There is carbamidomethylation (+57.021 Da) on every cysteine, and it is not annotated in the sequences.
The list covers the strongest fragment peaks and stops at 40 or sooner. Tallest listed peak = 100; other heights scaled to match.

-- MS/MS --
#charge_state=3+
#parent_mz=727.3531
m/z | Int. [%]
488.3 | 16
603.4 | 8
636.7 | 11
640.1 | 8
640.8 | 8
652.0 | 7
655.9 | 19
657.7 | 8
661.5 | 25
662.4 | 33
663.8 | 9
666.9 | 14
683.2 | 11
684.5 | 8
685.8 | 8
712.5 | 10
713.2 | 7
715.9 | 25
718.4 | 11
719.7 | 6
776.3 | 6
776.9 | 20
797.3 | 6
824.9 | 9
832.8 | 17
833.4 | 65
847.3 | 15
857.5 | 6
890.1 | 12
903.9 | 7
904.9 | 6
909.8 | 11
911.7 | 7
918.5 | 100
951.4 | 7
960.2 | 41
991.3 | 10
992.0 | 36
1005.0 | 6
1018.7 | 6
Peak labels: no assignments
Peptide: not identified
Neutral mass: 2179.037 Da

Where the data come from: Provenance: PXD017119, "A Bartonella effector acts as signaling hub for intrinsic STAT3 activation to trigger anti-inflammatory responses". Organism(s): Mus musculus. Sample conditions: strain: JAWS II; extract: TiO2 phosphopeptide enrichment. The experiment used LTQ Orbitrap Elite as its mass spectrometer. Low-resolution MS/MS; allow 0.5 m/z on fragment masses.